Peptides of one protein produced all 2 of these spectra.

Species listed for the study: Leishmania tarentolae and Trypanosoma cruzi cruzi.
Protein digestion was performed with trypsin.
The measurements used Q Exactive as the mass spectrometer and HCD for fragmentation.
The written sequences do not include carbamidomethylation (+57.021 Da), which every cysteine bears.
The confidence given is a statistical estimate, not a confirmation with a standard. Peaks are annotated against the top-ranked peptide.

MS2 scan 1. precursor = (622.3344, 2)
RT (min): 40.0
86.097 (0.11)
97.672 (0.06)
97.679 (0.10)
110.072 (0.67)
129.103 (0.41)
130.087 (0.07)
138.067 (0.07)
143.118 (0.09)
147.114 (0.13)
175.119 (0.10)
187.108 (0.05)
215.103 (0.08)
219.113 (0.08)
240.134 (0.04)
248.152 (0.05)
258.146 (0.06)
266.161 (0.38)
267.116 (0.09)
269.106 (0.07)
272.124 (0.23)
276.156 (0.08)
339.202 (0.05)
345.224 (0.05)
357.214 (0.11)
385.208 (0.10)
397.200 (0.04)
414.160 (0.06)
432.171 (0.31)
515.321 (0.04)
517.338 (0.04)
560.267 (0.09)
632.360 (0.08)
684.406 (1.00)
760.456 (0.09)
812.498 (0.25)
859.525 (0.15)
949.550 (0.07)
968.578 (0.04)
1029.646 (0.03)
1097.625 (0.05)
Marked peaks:
mz,ion
86.097,Imm-L/I
110.072,Imm-H
175.119,y1
266.161,HK internal
267.116,a2
269.106,MH internal
345.224,y3
397.200,MHK internal
414.160,b3-H2O
432.171,b3
560.267,b4
684.406,y6
812.498,y7
949.550,y8
Suggested sequence: YMHKPIEAVR (confidence 99%)
Probable second peptide in the scan: VDGIVKDKIEK (2+, m/z 622.37): y1 147.114, b2 215.103, b3 272.124, y2 276.156, b4 385.208, y4 517.338, y5 632.360, y6 760.456, y7 859.525, b9 968.578, b10 1097.625

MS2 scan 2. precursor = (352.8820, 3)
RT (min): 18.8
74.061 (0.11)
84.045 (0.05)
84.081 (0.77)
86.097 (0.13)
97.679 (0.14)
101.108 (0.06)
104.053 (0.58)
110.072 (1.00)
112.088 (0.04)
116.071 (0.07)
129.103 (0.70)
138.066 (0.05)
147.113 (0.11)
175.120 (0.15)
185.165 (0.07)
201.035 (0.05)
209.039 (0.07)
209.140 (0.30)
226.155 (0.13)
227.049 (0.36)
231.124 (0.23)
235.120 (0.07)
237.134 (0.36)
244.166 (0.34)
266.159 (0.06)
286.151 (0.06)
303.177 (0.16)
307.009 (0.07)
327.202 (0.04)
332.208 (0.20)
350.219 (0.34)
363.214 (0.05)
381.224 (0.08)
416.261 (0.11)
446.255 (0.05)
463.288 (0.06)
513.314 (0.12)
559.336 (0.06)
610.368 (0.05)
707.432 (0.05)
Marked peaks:
mz,ion
74.061,y1++
84.081,Imm-K-NH3
86.097,Imm-L/I
101.108,Imm-K
110.072,Imm-H
129.103,y1-H2O
147.113,y1
209.140,a2
226.155,y2-H2O
235.120,HP internal
237.134,b2
244.166,y2
266.159,KH internal
327.202,PTK internal
332.208,b3-H2O
350.219,b3
363.214,y3-H2O
381.224,y3
610.368,y5
Suggested sequence: HVIPTKHPK (confidence 99%)

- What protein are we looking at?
  G domain-containing protein (LtaPh_3527800, A0A640KT56, Leishmania tarentolae).

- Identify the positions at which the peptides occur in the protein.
  YMHKPIEAVR (27-36), HVIPTKHPK (474-482).

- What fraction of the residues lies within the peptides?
  That is 19 of 646 residues, so 3%.